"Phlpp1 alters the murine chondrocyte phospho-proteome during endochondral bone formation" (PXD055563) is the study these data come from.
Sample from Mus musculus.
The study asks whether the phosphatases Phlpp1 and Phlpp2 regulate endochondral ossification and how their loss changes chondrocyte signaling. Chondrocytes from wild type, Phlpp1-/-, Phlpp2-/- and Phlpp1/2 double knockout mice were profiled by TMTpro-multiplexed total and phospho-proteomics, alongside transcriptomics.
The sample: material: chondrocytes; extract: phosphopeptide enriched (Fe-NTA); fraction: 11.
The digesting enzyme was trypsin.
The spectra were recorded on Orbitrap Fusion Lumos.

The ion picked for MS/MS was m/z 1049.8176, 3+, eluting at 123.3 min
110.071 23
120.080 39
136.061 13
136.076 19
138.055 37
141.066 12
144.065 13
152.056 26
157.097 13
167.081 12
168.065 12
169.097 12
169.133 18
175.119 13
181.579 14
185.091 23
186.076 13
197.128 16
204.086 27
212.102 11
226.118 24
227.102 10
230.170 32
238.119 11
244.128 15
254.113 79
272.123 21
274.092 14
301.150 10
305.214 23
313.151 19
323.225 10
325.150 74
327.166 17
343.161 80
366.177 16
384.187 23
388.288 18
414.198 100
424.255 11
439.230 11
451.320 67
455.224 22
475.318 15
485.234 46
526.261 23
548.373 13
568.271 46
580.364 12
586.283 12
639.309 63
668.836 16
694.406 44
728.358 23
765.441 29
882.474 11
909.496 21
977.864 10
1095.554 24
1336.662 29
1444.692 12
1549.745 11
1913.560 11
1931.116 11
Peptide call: [Acetyl]-AASAAATAAAS[Phospho]AATAASAASGSPGSGEGSAGGEK[TMTpro]
Confidence: low
Could also be: [Acetyl]-AASAAATAAASAATAASAASGS[Phospho]PGSGEGSAGGEK[TMTpro] [very low]; [Acetyl]-AASAAATAAASAAT[Phospho]AASAASGSPGSGEGSAGGEK[TMTpro] [very low]; [Acetyl]-AASAAATAAASAATAASAAS[Phospho]GSPGSGEGSAGGEK[TMTpro] [very low]
The site of the modification is ambiguous.
Source protein: Transcription intermediary factor 1-beta (Trim28, Q62318)
Position in protein: 2-35
Fragment matches (first sequence): a2 157.097 | b2-H2O 167.081 | b2 185.091 | a3 244.128 | b3-H2O 254.113 | b3 272.123 | internal ASAA 301.150 | cleaved tag 305.214 | b4-H2O 325.150 | b4 343.161 | b5 414.198 | y1 451.320 | b6 485.234 | b7-H2O 568.271 | y2 580.364 | b7 586.283 | b8-H2O 639.309 | y12++ 668.836 | y4 694.406 | b9 728.358 | y5 765.441 | y7 909.496 | y9 1095.554 | y12 1336.662 | y15-H2O 1549.745